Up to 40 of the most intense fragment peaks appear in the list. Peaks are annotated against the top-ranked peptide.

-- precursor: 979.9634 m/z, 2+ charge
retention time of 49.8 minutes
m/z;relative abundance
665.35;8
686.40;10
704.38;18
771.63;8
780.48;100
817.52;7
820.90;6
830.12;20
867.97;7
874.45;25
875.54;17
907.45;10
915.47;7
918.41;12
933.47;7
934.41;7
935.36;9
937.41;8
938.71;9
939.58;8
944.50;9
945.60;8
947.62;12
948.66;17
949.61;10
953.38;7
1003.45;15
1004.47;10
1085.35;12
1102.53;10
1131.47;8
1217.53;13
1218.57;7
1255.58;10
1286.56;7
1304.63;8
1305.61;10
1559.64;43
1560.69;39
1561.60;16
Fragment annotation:
704.38 y6
817.52 y7 +L
874.45 y8 +G
1003.45 y9 +E
1102.53 y10 +V
1217.53 y11 +D
1304.63 y12 +S
1559.64 y15 +PAS
780.48 y15++
830.12 y16++ +V
1085.35 b11
1255.58 b13 +GL
1286.56 y12-H2O
820.90 y16-H2O++
875.54 y8 M+1
1004.47 y9 M+1
1218.57 y11 M+1
1560.69 y15 M+1
Rank 1: GGWVPASSDVEGLQQSDAR
Conf.: 99%
Lower-ranked matches: none
Mods: none
Explained intensity: 64%
Source protein: RNA-binding protein (TCDM_00519, V5BWY8)
Position in protein: 6-24
Protein's organism: Trypanosoma cruzi
Observed mass: 1957.912 Da

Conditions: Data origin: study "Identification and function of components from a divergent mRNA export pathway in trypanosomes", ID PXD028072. Sample from Trypanosoma cruzi Dm28c. The sample: strain: Dm28c; treatment: pull-down bait TcSub2. Cleavage enzyme: trypsin. Run on LTQ Orbitrap XL ETD. Fragments were measured at unit resolution, so match them within 0.5 m/z.